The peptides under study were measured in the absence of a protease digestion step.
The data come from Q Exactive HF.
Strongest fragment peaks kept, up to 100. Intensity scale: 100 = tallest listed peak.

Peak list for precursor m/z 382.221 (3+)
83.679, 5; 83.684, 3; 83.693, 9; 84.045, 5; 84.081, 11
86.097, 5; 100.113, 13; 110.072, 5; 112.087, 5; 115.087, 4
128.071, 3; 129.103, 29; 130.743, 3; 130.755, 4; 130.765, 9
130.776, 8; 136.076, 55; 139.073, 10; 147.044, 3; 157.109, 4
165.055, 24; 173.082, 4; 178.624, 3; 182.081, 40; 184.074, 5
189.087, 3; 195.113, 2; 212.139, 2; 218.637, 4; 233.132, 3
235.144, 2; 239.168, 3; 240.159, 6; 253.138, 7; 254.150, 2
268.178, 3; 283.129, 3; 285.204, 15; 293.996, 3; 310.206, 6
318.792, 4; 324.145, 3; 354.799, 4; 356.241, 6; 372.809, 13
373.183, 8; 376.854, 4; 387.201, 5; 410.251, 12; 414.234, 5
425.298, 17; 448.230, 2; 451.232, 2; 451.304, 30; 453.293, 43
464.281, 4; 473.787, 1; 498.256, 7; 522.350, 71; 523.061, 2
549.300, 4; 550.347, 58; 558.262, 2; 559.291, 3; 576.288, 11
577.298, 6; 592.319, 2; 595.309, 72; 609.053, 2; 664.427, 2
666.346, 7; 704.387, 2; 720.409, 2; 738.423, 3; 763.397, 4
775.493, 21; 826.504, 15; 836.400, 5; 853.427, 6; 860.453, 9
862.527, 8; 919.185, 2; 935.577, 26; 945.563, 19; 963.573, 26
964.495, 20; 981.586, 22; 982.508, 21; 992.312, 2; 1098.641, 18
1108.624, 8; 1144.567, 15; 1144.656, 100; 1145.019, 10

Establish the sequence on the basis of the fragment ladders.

The precursor sits at m/z 382.221 with charge 3+, so the neutral mass is 1143.641 Da.

y series | from C-terminus | start H2O + H+ (19.018):
y1 182.081: +163.063 = Y
y2 283.129: +101.048 = T
y4 498.256: +215.127 = a gap that could be K + S
y5 595.309: +97.053 = P
y6 666.346: +71.037 = A
y7 763.397: +97.051 = P
y8 860.453: +97.056 = P
Delta (MH+ - last y): 284.20 = a gap that could be K + R

b ions read from the N-terminal end; the starting point is a proton (1.007):
b2 285.204: +284.197 = a gap that could be K + R
b ion 550.347: +265.143 = a gap that could be H + K
b ion 775.493: +225.146 = a gap that could be K + P
b ion 862.527: +87.034 = S
b ion 963.573: +101.046 = T
Last b ion to whole peptide (MH+, less water): 163.06 = Y

Between the cleavages of b 775.493 and y 498.256, by the precursor mass: 128.09 = K

So far the sequence reads {284.197}PPAPKSTY, with masses in place of the unread parts.

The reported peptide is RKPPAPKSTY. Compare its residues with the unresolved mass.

284.197: RK, 284.196 by calculation
The whole peptide comes to 1143.640 Da, against 1143.641 measured.

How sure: firm
Assignments: Imm-K-NH3 at 84.081, Imm-R-NH3 at 112.087, Imm-Y at 136.076, y1 at 182.081, b4²⁺ at 240.159, b2-NH3 at 268.178, y2 at 283.129, b2 at 285.204, int. PKST at 414.234, y4 at 498.256, a5 at 522.350, b5 at 550.347, y5-H2O at 577.298, y5 at 595.309, y6 at 666.346, y7 at 763.397, b7 at 775.493, y8 at 860.453, b8 at 862.527, a9 at 935.577, b9-H2O at 945.563, b9 at 963.573